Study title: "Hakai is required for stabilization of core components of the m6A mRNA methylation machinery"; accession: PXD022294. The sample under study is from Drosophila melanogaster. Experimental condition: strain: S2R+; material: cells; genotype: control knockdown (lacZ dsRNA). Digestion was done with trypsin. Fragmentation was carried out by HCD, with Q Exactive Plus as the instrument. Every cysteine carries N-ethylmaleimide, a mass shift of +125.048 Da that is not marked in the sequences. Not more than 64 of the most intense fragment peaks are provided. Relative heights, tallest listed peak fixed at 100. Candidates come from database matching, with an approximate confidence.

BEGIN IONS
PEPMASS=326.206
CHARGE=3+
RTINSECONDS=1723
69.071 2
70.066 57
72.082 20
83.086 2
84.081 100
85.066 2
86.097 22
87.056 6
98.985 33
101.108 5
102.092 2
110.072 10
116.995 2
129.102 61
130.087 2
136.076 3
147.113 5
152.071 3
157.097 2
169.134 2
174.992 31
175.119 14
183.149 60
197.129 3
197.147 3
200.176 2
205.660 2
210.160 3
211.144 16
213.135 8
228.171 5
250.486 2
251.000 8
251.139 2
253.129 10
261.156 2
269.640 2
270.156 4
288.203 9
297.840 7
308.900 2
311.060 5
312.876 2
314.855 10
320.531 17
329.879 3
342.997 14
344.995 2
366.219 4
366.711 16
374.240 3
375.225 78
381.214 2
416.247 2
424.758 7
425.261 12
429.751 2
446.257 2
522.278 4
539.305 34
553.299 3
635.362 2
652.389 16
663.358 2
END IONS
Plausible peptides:
- KVPINHIR, probability 99%
Modifications: none
Monoisotopic mass: 975.5978 Da
Measured neutral mass: 975.596 Da
Stretches of unproven order: none
Peak labels: y1 (175.12) | y2 (288.20) | y3 (425.26) | y3^2 (213.14) | y4 (539.31) | y4^2 (270.16) | y5 (652.39) | y6^2 (375.23) | y6^3 (250.49) | y7^2 (424.76) | b2 (228.17) | y4-NH3 (522.28) | y5-NH3 (635.36) | y6-NH3^2 (366.71) | y7-NH3^2 (416.25) | b2-H2O (210.16) | b2-NH3 (211.14) | a1 (101.11) | a2 (200.18) | p-NH3^3 (320.53) | internal VP-CO (169.13) | internal VP (197.13) | imm. P (70.07) | imm. V (72.08) | imm. K-NH3 (84.08) | imm. L/I (86.10) | imm. N (87.06) | imm. H (110.07)